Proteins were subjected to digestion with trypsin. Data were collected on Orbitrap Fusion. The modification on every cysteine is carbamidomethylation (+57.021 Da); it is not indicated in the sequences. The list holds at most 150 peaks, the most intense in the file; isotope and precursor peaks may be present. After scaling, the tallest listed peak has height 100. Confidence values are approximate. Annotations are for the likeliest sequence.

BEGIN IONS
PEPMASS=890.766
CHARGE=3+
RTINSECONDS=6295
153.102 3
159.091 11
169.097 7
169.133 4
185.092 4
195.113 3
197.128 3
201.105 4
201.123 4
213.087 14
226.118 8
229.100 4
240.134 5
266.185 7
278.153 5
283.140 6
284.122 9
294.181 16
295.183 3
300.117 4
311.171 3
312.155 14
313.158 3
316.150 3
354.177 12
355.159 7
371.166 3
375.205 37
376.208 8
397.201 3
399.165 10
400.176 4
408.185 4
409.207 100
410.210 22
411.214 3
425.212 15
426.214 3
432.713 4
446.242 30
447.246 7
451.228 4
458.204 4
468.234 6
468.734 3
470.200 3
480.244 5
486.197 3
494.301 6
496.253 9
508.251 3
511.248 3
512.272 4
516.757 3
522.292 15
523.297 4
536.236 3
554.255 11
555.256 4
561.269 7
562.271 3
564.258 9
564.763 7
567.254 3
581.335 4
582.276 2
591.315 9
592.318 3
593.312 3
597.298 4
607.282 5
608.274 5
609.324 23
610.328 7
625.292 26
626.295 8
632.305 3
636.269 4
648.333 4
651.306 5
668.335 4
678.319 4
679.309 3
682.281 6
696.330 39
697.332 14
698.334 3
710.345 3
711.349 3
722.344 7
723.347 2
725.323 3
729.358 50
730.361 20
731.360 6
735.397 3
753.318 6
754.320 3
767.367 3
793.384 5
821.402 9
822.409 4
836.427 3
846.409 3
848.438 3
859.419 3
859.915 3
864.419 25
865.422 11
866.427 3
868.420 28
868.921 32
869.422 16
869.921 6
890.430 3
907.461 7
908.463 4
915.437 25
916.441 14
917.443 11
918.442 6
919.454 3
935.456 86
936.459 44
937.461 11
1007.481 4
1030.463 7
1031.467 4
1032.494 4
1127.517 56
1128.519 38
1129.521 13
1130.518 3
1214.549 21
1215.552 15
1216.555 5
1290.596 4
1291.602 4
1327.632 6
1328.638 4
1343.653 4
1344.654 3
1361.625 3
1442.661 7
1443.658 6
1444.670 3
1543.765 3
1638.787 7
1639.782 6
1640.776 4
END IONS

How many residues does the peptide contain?
27 residues.

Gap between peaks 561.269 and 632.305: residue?
Subtraction gives 71.036, which matches the residue mass of alanine (A) (71.037).

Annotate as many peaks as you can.
  278.15 y2
  375.21 y3
  446.24 y4
  561.27 y5
  632.31 y6
  729.36 y7
  915.44 y8
  1030.46 y9
  1127.52 y10
  564.26 y10^2+
  1214.55 y11
  1327.63 y12
  1442.66 y13
  1638.79 y15
  868.42 y16^2+
  169.10 b2
  354.18 b4
  425.21 b5
  496.25 b6
  625.29 b7
  696.33 b8
  793.38 b9
  864.42 b10
  935.46 b11
  1343.65 b15
  1543.77 b17
  711.35 y7-18
  859.42 y16-18^2+
  408.19 b5-17
  607.28 b7-18
  678.32 b8-18
  679.31 b8-17
  846.41 b10-18
  597.30 a7
  668.34 a8
  836.43 a10
  907.46 a11
  169.13 int(PV-28)
  185.09 int(SP)
  195.11 int(PP)
  197.13 int(PV)
  201.11 int(PM-28)
  201.12 int(LS)
  213.09 int(PD)
  226.12 int(PQ)
  229.10 int(PM)
  240.13 int(APA)
  283.14 int(PQG)
  284.12 int(PAD)
  294.18 int(PPV)
  300.12 int(SPD)
  311.17 int(APAA)
  312.16 int(PVD)
  316.15 int(DLS)
  355.16 int(PADA)
  399.17 int(PDW)
  409.21 int(PPVD)
  470.20 int(DWPA)
  486.20 int(SPDW)
  512.27 int(PVDLS)
  522.29 int(PPVDL)
  554.26 int(PQGAAE)
  567.25 int(PDWPA)
  609.32 int(PPVDLS)
  682.28 int(PDWPAD)
  159.09 imm W
  295.18 int(PPV) iso1
  313.16 int(PVD) iso1
  376.21 y3 iso1
  410.21 int(PPVD) iso1
  411.21 int(PPVD) iso2
  426.21 b5 iso1
  447.25 y4 iso1
  523.30 int(PPVDL) iso1
  555.26 int(PQGAAE) iso1
  562.27 y5 iso1
  564.76 y10^2+ iso1
  610.33 int(PPVDLS) iso1
  626.30 b7 iso1
  697.33 b8 iso1
  698.33 b8 iso2
  730.36 y7 iso1
  731.36 y7 iso2
  859.92 y16-18^2+ iso1
  865.42 b10 iso1
  866.43 b10 iso2
  868.92 y16^2+ iso1
  869.42 y16^2+ iso2
  869.92 y16^2+ iso3
  908.46 a11 iso1
  916.44 y8 iso1
  917.44 y8 iso2
  918.44 y8 iso3
  936.46 b11 iso1
  937.46 b11 iso2
  1031.47 y9 iso1
  1128.52 y10 iso1
  1129.52 y10 iso2
  1130.52 y10 iso3
  1215.55 y11 iso1
  1216.56 y11 iso2
  1328.64 y12 iso1
  1344.65 b15 iso1
  1443.66 y13 iso1
  1444.67 y13 iso2
  1639.78 y15 iso1
  1640.78 y15 iso2

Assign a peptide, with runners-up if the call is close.
APQGAAEAPAAPPVDLSPDWPADAPMK - 98%

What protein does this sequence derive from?
Pyruvate dehydrogenase E1 component subunit beta (pdhB, Q5LR88, Ruegeria pomeroyi), residues 109 to 135.

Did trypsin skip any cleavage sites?
No.

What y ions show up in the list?
y2, y3, y4, y5, y6, y7, y8, y9, y10, y11, y12, y13, y15 and y16.

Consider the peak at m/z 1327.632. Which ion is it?
The signal at m/z 1327.632 is annotated y12: the last 12 residues (LSPDWPADAPMK), charge 1+.